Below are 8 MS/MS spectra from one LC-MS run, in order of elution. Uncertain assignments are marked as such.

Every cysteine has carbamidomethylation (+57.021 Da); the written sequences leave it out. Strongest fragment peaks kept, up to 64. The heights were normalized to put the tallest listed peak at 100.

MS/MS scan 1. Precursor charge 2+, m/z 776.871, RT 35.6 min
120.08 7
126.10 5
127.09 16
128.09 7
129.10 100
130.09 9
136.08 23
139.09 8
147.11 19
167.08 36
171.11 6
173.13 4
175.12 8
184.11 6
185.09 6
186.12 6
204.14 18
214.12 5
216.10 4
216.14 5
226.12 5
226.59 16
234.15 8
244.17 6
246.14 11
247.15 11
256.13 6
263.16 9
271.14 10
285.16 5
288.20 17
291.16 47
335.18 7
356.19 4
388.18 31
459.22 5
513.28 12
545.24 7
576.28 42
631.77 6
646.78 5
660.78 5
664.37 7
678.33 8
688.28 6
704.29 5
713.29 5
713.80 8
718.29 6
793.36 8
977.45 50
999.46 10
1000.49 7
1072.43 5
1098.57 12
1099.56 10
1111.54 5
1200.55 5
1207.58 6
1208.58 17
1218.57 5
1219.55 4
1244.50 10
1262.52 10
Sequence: RLQDWYN[Deamidated]PGSMGK
ID confidence: moderate
Measured neutral mass: 1551.727 Da
Fragment assignments:
129.10 → y_1-H2O
977.45 → b_7
576.28 → y_6
136.08 → imm(Y)
147.11 → y_1
204.14 → y_2
513.28 → b_4
130.09 → y_1-NH3
335.18 → y_3
186.12 → y_2-H2O
1200.55 → b_10-H2O
1218.57 → b_10

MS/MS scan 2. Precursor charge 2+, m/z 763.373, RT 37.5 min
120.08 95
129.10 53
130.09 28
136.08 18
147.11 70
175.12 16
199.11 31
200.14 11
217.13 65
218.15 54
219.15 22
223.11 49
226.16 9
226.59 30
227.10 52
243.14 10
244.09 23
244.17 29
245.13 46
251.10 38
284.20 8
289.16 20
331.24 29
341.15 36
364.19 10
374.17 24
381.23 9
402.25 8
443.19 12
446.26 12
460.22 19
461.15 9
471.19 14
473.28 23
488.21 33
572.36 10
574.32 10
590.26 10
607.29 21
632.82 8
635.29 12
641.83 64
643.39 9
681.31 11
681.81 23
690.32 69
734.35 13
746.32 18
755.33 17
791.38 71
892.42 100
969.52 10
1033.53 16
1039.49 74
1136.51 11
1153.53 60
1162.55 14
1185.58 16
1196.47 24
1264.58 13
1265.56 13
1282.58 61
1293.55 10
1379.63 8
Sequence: SYLENQ[Deamidated]M[Oxidation]AVALGGR
ID confidence: low
Lower-ranked matches: SYLEN[Deamidated]QM[Oxidation]AVALGGR (low)
Measured neutral mass: 1524.731 Da
Fragment assignments under the best match:
223.11 → a_2
251.10 → b_2
473.28 → y_5
289.16 → y_3
136.08 → imm(Y)
175.12 → y_1
1033.53 → y_10
1162.55 → y_11
572.36 → y_6
969.52 → y_10-CH4SO
590.26 → b_5-NH3
364.19 → b_3
643.39 → y_7
402.25 → y_4

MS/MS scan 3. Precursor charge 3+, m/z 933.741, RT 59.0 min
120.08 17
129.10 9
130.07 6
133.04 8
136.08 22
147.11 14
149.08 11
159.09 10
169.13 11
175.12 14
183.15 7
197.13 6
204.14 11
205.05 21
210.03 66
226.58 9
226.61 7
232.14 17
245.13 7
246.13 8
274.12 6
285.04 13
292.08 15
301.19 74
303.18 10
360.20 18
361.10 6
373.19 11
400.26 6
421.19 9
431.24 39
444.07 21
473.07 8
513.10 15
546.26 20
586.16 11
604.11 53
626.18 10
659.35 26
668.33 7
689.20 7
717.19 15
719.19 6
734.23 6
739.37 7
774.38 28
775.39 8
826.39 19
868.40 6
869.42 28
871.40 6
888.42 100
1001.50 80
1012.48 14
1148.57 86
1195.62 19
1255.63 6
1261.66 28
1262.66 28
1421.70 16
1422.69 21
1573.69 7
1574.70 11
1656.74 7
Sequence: YGANVDGYSPIYN[Deamidated]ENEWSASGDVYK
ID confidence: very low
Lower-ranked matches: YGANVDGYSPIYNEN[Deamidated]EWSASGDVYK (very low); YGAN[Deamidated]VDGYSPIYNENEWSASGDVYK (very low)
Measured neutral mass: 2798.201 Da
Fragment assignments under the best match:
136.08 → imm(Y)
826.39 → y_8
1012.48 → y_9
147.11 → y_1
159.09 → imm(W)
129.10 → y_1-H2O
739.37 → y_7
668.33 → y_6
274.12 → b_3-H2O

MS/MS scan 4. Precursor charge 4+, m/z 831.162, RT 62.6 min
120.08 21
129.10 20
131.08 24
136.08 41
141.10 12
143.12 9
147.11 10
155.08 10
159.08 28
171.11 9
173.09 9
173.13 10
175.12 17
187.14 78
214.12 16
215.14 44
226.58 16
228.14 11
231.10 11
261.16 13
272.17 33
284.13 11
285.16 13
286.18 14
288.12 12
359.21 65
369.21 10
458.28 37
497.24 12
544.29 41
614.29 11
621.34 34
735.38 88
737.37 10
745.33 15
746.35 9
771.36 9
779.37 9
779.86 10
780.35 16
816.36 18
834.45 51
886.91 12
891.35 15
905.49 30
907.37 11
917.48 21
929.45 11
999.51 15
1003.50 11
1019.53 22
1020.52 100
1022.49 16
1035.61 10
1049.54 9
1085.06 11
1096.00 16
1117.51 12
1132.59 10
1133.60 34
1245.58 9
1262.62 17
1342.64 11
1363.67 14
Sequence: SAEYM[Oxidation]THAPLGSLNSVGGVATEIN[Deamidated]AVNYVSPR
ID confidence: high
Chemical formula: C143H225N39O50S | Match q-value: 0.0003 | Measured neutral mass: 3320.619 Da | Residues the ladder does not order: S1-A2, Y4-A8, P9-L10, G11-N14, S15-E22
Fragment assignments:
1020.52 → y_9
735.38 → y_6
359.21 → y_3
834.45 → y_7
136.08 → imm(Y)
458.28 → y_4
621.34 → y_5
1133.60 → y_10
272.17 → y_2
905.49 → y_8
159.08 → b_2
131.08 → a_2
917.48 → y_18++
175.12 → y_1
214.12 → int(VN)
780.35 → b_15-NH3++ M+1
285.16 → int(AVN)
288.12 → b_3
1117.51 → b_10
907.37 → b_8
231.10 → int(TE)
1003.50 → y_9-NH3
1342.64 → b_27-NH3++
228.14 → int(LN)
779.86 → b_15-NH3++
155.08 → int(AT-H2O)
143.12 → int(LG-CO)
171.11 → int(LG)
173.09 → int(AT)
779.37 → b_15-H2O++

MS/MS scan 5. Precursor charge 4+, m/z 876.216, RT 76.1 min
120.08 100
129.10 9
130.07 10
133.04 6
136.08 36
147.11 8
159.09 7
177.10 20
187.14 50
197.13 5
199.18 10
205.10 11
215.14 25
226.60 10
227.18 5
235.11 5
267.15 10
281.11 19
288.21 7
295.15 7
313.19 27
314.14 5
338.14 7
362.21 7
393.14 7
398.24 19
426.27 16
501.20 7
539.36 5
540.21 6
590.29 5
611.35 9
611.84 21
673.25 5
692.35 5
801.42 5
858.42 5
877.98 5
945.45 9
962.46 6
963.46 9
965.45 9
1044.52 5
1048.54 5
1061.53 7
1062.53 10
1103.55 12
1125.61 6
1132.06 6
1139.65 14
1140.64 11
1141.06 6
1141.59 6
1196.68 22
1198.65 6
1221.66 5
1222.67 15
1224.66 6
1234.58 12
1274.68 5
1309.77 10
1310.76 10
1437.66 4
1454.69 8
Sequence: TLFFLSDDSTLRPVAIELTCPPNIN[Deamidated]KPQWK
ID confidence: very low
Lower-ranked matches: TLFFLSDDSTLRPVAIELTCPPNINKPQ[Deamidated]WK (very low); TLFFLSDDSTLRPVAIELTCPPN[Deamidated]INKPQWK (very low)
Measured neutral mass: 3500.835 Da
Fragment assignments under the best match:
120.08 → imm(F)
187.14 → a_2
215.14 → b_2
611.84 → y_10++
1222.67 → y_10
129.10 → y_1-H2O
147.11 → y_1
362.21 → b_3
159.09 → imm(W)
133.04 → imm(C(cam))
1132.06 → b_20-NH3++
1125.61 → y_9
801.42 → y_6
197.13 → b_2-H2O

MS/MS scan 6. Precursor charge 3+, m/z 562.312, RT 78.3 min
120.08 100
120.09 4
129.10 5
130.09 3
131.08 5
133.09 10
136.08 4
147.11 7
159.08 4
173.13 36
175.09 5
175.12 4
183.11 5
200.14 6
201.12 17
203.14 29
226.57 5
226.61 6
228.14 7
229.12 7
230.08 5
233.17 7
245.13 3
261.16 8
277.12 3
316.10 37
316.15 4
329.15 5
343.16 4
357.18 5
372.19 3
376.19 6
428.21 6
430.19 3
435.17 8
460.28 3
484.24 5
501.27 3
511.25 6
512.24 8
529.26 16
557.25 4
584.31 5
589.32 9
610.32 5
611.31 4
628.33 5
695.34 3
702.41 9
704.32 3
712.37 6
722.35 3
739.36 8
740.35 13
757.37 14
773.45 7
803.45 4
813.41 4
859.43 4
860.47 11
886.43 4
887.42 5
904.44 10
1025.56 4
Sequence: LN[Deamidated]QVQAGLSALEEALK
ID confidence: low
Lower-ranked matches: LNQ[Deamidated]VQAGLSALEEALK (very low)
Measured neutral mass: 1683.914 Da
Fragment assignments under the best match:
201.12 → a_2
860.47 → y_8
702.41 → y_6
589.32 → y_5
773.45 → y_7
147.11 → y_1
229.12 → b_2
712.37 → b_7
584.31 → b_5
129.10 → y_1-H2O
357.18 → b_3
130.09 → y_1-NH3
695.34 → b_7-NH3
460.28 → y_4

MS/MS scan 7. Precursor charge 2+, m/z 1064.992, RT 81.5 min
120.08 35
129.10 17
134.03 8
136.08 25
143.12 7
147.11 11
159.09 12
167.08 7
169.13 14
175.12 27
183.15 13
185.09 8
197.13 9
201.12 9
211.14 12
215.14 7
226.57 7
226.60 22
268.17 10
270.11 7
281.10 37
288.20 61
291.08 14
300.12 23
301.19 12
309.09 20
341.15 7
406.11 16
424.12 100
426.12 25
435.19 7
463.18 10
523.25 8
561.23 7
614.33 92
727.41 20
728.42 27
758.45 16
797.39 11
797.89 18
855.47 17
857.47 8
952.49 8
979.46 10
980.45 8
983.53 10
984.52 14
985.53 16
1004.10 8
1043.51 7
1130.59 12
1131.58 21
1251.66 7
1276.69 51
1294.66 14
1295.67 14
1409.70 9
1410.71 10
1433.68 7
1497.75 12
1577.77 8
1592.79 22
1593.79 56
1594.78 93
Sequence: not identified
Measured neutral mass: 2127.969 Da

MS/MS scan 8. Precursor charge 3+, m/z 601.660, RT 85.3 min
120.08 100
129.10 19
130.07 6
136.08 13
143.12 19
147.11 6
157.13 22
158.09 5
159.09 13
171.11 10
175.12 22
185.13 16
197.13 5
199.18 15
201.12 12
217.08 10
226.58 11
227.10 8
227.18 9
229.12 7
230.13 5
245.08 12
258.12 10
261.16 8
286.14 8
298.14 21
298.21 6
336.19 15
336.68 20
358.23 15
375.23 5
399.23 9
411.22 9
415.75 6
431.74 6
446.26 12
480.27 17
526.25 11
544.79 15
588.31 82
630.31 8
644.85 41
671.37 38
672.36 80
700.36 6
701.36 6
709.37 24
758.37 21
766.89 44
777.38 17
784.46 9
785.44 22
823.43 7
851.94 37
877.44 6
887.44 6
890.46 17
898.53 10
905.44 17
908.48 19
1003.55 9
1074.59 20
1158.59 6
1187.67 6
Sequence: WAMLGAAGFIIPEALN[Deamidated]K
ID confidence: high
Chemical formula: C85H131N19O22S | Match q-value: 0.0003 | Measured neutral mass: 1801.958 Da | Residues the ladder does not order: W1-A2, M3-A6, A7-G8, P12-E13, L15-N16
Fragment assignments:
120.08 → imm(F)
672.36 → y_6
785.44 → y_7
298.14 → int(PEA)
758.37 → b_8
336.68 → y_6++
129.10 → y_1-H2O
905.44 → b_9
159.09 → imm(W)
446.26 → y_4
526.25 → int(PEALN[Deamidated])
258.12 → b_2
898.53 → y_8
411.22 → int(IPEA)
630.31 → b_6
147.11 → y_1
877.44 → a_9
230.13 → a_2
375.23 → y_3

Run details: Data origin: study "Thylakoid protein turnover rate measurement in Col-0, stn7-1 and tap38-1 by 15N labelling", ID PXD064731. Source organism: Arabidopsis thaliana. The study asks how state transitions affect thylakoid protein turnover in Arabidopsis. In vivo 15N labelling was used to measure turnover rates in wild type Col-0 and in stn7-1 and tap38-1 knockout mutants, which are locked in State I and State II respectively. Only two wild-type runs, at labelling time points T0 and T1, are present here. The sample: strain: Col-0; genotype: wild type; treatment: 15N metabolic labelling. Proteolytic enzyme: trypsin. Instrument: Orbitrap Exploris 240 (fragmentation by HCD).